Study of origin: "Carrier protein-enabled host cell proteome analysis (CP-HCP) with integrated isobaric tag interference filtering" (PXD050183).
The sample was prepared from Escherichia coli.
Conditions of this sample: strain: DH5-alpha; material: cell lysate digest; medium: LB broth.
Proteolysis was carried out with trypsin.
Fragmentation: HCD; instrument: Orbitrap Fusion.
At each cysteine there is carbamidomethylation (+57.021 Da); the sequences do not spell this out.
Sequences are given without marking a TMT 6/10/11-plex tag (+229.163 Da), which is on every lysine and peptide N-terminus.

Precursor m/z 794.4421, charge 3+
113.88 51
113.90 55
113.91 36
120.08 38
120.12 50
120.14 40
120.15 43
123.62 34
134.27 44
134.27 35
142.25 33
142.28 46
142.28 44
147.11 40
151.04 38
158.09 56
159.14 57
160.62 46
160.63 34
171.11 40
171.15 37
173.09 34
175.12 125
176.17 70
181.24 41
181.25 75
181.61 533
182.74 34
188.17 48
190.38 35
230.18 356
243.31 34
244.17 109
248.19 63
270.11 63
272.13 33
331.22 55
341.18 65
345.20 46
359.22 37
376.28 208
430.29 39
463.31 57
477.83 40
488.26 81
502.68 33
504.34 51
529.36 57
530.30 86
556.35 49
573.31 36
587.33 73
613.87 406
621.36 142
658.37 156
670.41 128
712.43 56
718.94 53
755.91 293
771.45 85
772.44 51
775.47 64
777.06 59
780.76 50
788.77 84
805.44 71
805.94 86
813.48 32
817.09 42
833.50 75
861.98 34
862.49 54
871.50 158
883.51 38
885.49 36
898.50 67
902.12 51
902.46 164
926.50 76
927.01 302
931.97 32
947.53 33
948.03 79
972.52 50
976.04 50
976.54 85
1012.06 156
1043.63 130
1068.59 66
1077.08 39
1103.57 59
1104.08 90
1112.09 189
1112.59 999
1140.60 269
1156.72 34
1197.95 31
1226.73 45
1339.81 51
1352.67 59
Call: EEVAINSLRPGDVIEVAAGGR
Certainty: 99%
PTMs: only the fixed ones
Molecular formula: C99[13C]4H174N29[15N]O34
Theoretical neutral mass: 2380.2913 Da
Mass error: +5.5 ppm
Intensity explained: 30%
Source protein: Zinc/cadmium/lead-transporting P-type ATPase (zntA, P37617)
Measured neutral mass: 2380.304 Da
Residues the ladder does not order: L8-R9, P10-D12, A17-G20
Annotation: 175.12 (y1); 530.30 (y6); 772.44 (y8); 871.50 (y9); 1140.60 (y12); 805.94 (y16++); 862.49 (y17++); 947.53 (y19++); 1012.06 (y20++); 359.22 (b1); 488.26 (b2); 587.33 (b3); 658.37 (b4); 771.45 (b5); 885.49 (b6); 972.52 (b7); 621.36 (b9++); 755.91 (b12++); 805.44 (b13++); 861.98 (b14++); 926.50 (b15++); 976.04 (b16++); 1104.08 (b20++); 158.09 (y1-NH3); 272.13 (y3-NH3); 1068.59 (b8-NH3); 331.22 (a1); 788.77 (parent-NH3+++); 270.11 (internal PGD); 976.54 (b16++ isotope)